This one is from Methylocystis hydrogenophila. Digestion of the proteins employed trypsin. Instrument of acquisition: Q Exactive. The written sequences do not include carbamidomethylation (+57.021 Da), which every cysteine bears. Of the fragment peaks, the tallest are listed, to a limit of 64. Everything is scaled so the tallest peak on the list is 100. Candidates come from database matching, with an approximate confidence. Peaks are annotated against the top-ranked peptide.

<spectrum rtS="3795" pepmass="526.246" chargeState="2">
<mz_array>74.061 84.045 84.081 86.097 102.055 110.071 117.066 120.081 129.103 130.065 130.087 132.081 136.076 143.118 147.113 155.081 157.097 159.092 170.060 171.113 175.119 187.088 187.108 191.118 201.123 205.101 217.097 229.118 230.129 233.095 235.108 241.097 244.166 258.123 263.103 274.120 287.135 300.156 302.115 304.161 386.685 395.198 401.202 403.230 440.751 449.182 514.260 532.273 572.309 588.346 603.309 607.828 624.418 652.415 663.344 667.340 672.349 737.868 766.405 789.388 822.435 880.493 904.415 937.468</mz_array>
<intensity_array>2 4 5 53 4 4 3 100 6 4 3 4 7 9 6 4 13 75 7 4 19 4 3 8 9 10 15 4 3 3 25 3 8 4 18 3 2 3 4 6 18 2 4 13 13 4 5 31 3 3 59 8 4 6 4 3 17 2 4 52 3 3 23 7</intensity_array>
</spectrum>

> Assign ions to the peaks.
- y1+ +R, 175.119
- y2+ +E, 304.161
- y3+ +V, 403.230
- y4+ +E, 532.273
- y5+ +A, 603.309
- y6+ +W, 789.388
- y6++, 395.198
- y7+ +D, 904.415
- b2+ +FD, 263.103
- b3+ +W, 449.182
- y2-NH3+, 287.135
- y4-H2O+, 514.260
- y4-NH3++, 258.123
- y6-NH3++, 386.685
- a2+, 235.108
- int EV-CO, 201.123
- int EV, 229.118
- int DW-CO, 274.120
- int AEV, 300.156
- int DW, 302.115
- E-H2O immonium, 84.045
- E immonium, 102.055
- F immonium, 120.081
- W immonium, 159.092

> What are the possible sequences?
FDWAEVER
ID confidence: secure, 99%
Other possibilities: none found

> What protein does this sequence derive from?
Chorismate synthase (aroC, A0A3G8M6P7, Methylocystis rosea), residues 172 to 179.

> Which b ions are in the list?
b2 and b3.

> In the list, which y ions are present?
y1, y2, y3, y4, y5, y6 and y7.

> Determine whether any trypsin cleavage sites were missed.
No site was missed.